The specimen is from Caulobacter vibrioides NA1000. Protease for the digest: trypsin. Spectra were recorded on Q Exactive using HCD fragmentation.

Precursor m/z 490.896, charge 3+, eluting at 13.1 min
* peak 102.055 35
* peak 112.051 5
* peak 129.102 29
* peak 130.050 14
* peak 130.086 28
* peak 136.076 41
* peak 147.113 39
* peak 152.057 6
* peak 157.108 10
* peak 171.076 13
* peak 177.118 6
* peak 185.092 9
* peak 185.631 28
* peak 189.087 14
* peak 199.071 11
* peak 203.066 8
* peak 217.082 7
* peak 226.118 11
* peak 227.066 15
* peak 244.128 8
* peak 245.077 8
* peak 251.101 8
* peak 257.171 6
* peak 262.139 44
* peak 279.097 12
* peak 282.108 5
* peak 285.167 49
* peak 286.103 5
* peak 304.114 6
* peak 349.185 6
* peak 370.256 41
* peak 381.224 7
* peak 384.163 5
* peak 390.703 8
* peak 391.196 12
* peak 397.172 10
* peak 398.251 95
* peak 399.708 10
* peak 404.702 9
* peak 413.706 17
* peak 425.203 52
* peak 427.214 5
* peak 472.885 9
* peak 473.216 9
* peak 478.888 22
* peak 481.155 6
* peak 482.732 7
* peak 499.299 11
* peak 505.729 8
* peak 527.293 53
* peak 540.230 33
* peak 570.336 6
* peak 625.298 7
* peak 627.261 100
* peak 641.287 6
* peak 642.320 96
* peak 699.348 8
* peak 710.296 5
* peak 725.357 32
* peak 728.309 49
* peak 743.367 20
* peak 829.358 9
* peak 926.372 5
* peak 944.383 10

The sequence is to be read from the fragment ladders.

The precursor has m/z 490.896 and charge 3+, which gives a neutral mass of 1469.666 Da.

We read the y series from the C-terminus, starting from water plus a proton (19.018):
y1 147.113: +128.095 = K
y2 262.139: +115.026 = D
y3 425.203: +163.064 = Y
y4 540.230: +115.027 = D
y5 627.261: +87.031 = S
y6 728.309: +101.048 = T
y7 829.358: +101.049 = T
y8 944.383: +115.025 = D
Between the last y ion and the whole peptide (MH+): 526.29 = a stretch of undetermined residues

We read the b series from the N-terminus, starting from a proton (1.007):
b2 285.167: +284.160 = possibly Q + R (order not shown)
b3 398.251: +113.084 = L/I
b4 527.293: +129.042 = E
b5 642.320: +115.027 = D
b6 743.367: +101.047 = T

Together the steps give <284.160>LEDTTSDYDK, with each open stretch written as its mass. L stands for leucine or isoleucine, which have the same mass.

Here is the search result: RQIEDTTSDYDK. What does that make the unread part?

284.160 Da is RQ, whose residues add up to 284.160.
Its calculated mass is 1469.663 Da, and the precursor gives 1469.666.

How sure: 99%
Fragment assignments:
m/z 102.055: imm. E
m/z 129.102: y1-H2O
m/z 130.086: y1-NH3
m/z 136.076: imm. Y
m/z 147.113: y1
m/z 171.076: int(TS-H2O)
m/z 189.087: int(TS)
m/z 199.071: int(DT-H2O)
m/z 203.066: int(SD)
m/z 217.082: int(DT)
m/z 227.066: int(ED-H2O)
m/z 244.128: y2-H2O
m/z 245.077: int(ED)
m/z 251.101: int(DY-CO)
m/z 257.171: a2
m/z 262.139: y2
m/z 279.097: int(DY)
m/z 285.167: b2
m/z 286.103: int(TSD-H2O)
m/z 304.114: int(TSD)
m/z 370.256: a3
m/z 381.224: b3-NH3
m/z 398.251: b3
m/z 413.706: b7-H2O++
m/z 425.203: y3
m/z 481.155: int(SDYD)
m/z 499.299: a4
m/z 527.293: b4
m/z 540.230: y4
m/z 625.298: b5-NH3
m/z 627.261: y5
m/z 642.320: b5
m/z 710.296: y6-H2O
m/z 725.357: b6-H2O
m/z 728.309: y6
m/z 743.367: b6
m/z 829.358: y7
m/z 926.372: y8-H2O
m/z 944.383: y8